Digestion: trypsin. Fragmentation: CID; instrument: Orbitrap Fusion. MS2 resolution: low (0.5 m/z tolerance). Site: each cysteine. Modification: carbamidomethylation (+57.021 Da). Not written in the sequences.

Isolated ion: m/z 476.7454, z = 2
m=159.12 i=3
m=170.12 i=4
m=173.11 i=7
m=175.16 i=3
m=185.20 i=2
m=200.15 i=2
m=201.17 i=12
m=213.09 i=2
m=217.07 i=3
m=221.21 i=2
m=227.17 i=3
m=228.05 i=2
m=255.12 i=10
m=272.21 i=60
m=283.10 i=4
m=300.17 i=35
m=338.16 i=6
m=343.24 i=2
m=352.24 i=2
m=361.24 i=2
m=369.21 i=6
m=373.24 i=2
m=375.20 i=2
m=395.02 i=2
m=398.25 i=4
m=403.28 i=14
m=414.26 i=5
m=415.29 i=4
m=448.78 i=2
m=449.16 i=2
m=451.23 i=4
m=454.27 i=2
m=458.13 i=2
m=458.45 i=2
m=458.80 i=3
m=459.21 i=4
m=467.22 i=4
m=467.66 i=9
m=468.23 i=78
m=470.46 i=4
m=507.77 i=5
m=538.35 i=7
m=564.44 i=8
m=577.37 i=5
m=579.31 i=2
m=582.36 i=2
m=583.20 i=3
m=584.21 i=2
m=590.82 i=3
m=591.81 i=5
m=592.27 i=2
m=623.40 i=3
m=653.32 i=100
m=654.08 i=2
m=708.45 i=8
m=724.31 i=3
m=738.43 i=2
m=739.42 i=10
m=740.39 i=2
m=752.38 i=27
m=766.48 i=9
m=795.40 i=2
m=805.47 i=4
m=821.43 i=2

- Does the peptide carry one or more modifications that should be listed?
  Nope.

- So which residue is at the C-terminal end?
  R = arginine.

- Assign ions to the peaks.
  175.16,y1
272.21,a2
300.17,b2
338.16,y2
451.23,y3
468.23,precursor-H2O++
538.35,y4
653.32,y5
766.48,y6

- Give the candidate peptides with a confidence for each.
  {"WIDSLYR": 0.99}

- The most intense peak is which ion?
  The ion y5 accounts for m/z 653.32: the last 5 residues (DSLYR), charge 1+.